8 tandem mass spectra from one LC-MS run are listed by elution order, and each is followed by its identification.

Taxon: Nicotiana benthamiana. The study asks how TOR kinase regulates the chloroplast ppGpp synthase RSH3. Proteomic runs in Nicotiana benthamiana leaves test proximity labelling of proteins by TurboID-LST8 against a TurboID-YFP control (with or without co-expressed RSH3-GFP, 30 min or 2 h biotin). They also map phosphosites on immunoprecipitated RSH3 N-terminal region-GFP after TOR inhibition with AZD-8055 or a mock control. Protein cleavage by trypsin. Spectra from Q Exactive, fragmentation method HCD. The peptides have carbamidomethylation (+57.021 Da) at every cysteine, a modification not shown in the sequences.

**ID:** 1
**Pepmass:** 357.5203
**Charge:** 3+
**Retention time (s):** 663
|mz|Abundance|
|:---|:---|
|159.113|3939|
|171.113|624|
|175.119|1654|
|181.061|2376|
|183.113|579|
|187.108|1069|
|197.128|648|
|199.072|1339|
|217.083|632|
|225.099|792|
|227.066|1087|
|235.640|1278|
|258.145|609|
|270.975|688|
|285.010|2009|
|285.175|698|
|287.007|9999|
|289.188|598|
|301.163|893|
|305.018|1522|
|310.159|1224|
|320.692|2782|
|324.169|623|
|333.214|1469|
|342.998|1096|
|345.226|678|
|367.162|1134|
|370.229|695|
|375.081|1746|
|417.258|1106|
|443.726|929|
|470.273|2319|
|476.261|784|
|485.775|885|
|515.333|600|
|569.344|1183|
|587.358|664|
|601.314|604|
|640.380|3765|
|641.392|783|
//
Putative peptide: EDSVAVHSVK, 0.99
Molecular formula: C45H75N13O17
Precursor error: -1.2 ppm
Backbone bonds with an ion: 5 of 9
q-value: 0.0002
Assigned peaks:
m/z 217.083: a2
m/z 227.066: b2-H2O
m/z 235.640: y4^2+
m/z 258.145: int(SVA)
m/z 285.175: y5^2+
m/z 320.692: y6^2+
m/z 324.169: int(VHS)
m/z 333.214: y3
m/z 370.229: y7^2+
m/z 470.273: y4
m/z 569.344: y5
m/z 640.380: y6

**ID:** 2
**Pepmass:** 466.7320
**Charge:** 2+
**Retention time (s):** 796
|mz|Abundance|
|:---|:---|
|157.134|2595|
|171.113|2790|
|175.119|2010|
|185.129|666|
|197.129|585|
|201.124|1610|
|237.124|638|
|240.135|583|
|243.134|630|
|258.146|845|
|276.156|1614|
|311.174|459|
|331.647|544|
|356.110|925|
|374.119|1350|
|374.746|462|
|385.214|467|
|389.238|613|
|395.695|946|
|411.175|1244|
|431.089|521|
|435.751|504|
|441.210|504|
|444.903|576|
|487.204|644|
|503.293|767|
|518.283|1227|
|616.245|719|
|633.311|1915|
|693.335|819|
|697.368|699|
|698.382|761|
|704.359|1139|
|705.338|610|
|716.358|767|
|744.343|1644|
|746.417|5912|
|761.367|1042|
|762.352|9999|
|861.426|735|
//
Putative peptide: AVEDELEK, 0.99
Molecular formula: C39H65N9O17
Precursor error: -0.4 ppm
Backbone bonds with an ion: 6 of 7
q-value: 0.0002
Assigned peaks:
m/z 171.113: b2
m/z 243.134: int(EL)
m/z 258.146: y2-H2O
m/z 276.156: y2
m/z 356.110: int(EDE-H2O)
m/z 374.119: int(EDE)
m/z 389.238: y3
m/z 487.204: int(EDEL)
m/z 518.283: y4
m/z 633.311: y5
m/z 744.343: y6-H2O
m/z 762.352: y6
m/z 861.426: y7

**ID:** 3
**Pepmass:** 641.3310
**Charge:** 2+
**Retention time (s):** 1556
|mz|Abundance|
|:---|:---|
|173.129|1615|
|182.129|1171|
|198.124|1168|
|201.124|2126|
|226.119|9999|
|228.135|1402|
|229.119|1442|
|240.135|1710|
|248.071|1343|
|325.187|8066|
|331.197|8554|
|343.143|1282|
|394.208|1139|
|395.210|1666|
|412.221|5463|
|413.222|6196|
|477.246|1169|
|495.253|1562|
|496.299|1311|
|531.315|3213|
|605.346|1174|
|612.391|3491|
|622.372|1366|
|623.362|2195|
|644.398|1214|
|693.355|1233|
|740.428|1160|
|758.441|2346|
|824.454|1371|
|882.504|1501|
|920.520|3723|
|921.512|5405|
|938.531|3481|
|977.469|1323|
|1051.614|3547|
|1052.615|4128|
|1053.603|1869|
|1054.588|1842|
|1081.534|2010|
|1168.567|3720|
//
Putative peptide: ISCYNISLPSK, 0.99
Molecular formula: C56H92N14O18S
Precursor error: +3.1 ppm
Backbone bonds with an ion: 7 of 10
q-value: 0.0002
Assigned peaks:
m/z 173.129: a2
m/z 201.124: b2
m/z 331.197: y3
m/z 343.143: b3-H2O
m/z 531.315: y5
m/z 644.398: y6
m/z 740.428: y7-H2O
m/z 758.441: y7
m/z 921.512: y8
m/z 1081.534: y9
m/z 1168.567: y10

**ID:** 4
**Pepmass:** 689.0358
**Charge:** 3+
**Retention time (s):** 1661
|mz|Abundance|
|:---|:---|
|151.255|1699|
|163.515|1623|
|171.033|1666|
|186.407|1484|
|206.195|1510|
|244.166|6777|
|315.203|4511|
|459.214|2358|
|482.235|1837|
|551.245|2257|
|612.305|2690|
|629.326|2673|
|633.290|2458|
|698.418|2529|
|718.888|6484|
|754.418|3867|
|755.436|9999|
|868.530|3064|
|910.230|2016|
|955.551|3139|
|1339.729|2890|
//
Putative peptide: TSGNVVAPPASESLGNVAVAPK, 0.90
Molecular formula: C89H149N25O31
Precursor error: +0.2 ppm
Backbone bonds with an ion: 10 of 21
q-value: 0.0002
Assigned peaks:
m/z 244.166: y2
m/z 315.203: y3
m/z 459.214: b5
m/z 612.305: b7-NH3
m/z 629.326: b7
m/z 698.418: y7
m/z 718.888: y15^2+
m/z 754.418: y16^2+
m/z 755.436: y8
m/z 868.530: y9
m/z 955.551: y10
m/z 1339.729: y14

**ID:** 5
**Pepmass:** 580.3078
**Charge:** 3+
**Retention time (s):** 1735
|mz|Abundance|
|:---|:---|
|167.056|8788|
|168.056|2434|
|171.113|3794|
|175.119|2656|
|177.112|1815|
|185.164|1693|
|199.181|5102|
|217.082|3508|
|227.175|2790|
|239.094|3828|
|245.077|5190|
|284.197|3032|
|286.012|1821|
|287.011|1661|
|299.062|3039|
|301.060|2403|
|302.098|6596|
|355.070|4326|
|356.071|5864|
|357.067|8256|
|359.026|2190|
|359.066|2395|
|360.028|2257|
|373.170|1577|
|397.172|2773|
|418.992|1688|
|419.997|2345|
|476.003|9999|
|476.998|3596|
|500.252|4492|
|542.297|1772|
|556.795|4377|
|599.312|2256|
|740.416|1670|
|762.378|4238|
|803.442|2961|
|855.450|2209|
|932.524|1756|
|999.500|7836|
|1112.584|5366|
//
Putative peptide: DEGVLIIGSGSATHNLR, 0.90
Molecular formula: C73H123N23O26
Precursor error: +0.4 ppm
Backbone bonds with an ion: 6 of 16
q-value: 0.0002
Assigned peaks:
m/z 175.119: y1
m/z 217.082: a2
m/z 245.077: b2
m/z 284.197: int(IIG)
m/z 302.098: b3
m/z 500.252: y10^2+
m/z 556.795: y11^2+
m/z 740.416: b7
m/z 803.442: y16-H2O^2+
m/z 855.450: y8
m/z 999.500: y10
m/z 1112.584: y11

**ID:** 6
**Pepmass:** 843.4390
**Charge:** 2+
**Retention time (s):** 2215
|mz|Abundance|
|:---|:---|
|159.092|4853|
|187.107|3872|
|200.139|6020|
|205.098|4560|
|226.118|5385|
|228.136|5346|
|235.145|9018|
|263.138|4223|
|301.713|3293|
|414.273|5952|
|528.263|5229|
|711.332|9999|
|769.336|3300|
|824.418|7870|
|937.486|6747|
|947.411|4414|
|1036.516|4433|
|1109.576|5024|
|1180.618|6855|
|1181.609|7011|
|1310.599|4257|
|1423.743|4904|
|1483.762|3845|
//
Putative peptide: YVSGVATAILGSGEFSK, 0.90
Molecular formula: C76H120N18O25
Precursor error: -2.2 ppm
Backbone bonds with an ion: 6 of 16
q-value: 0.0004
Assigned peaks:
m/z 187.107: int(VS)
m/z 228.136: int(GVA)
m/z 235.145: a2
m/z 263.138: b2
m/z 711.332: y7
m/z 824.418: y8
m/z 937.486: y9
m/z 1109.576: y11
m/z 1180.618: y12
m/z 1423.743: y15

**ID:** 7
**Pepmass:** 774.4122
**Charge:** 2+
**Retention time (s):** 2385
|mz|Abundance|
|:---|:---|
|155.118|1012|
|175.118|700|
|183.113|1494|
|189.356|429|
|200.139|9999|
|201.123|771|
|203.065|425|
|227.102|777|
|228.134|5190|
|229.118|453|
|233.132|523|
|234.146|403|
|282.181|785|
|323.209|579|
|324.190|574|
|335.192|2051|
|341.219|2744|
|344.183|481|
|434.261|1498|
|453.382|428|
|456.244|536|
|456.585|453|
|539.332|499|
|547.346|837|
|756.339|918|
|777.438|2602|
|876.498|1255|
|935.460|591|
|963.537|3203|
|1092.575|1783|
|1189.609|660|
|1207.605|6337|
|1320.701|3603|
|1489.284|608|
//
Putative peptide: NLLDESVTEIVTSK, 0.99
Molecular formula: C66H114N16O26
Precursor error: +0.5 ppm
Backbone bonds with an ion: 10 of 13
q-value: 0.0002
Assigned peaks:
m/z 183.113: int(VT-H2O)
m/z 200.139: a2
m/z 201.123: int(VT)
m/z 228.134: b2
m/z 229.118: int(LD)
m/z 234.146: y2
m/z 323.209: b3-H2O
m/z 324.190: b3-NH3
m/z 335.192: y3
m/z 341.219: b3
m/z 344.183: int(TEI)
m/z 434.261: y4
m/z 456.244: b4
m/z 547.346: y5
m/z 777.438: y7
m/z 876.498: y8
m/z 963.537: y9
m/z 1092.575: y10
m/z 1189.609: y11-H2O
m/z 1207.605: y11
m/z 1320.701: y12

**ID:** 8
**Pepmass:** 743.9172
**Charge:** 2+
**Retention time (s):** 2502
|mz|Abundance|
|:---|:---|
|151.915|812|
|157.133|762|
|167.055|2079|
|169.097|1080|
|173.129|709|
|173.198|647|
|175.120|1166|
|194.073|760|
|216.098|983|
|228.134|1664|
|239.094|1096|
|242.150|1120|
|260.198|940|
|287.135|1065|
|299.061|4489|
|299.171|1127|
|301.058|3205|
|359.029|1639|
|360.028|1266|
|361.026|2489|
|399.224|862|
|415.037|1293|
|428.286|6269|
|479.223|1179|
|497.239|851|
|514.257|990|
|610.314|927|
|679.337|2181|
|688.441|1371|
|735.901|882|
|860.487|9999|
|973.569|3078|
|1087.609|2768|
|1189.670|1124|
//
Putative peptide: IGGATNIGDFLPALK, 0.99
Molecular formula: C68H111N17O20
Precursor error: +0.5 ppm
Backbone bonds with an ion: 8 of 14
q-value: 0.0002
Assigned peaks:
m/z 169.097: int(PA)
m/z 216.098: int(TN)
m/z 228.134: b3
m/z 260.198: y2
m/z 287.135: int(ATN)
m/z 299.171: b4
m/z 428.286: y4
m/z 497.239: b6-NH3
m/z 514.257: b6
m/z 610.314: b7-NH3
m/z 688.441: y6
m/z 860.487: y8
m/z 973.569: y9
m/z 1087.609: y10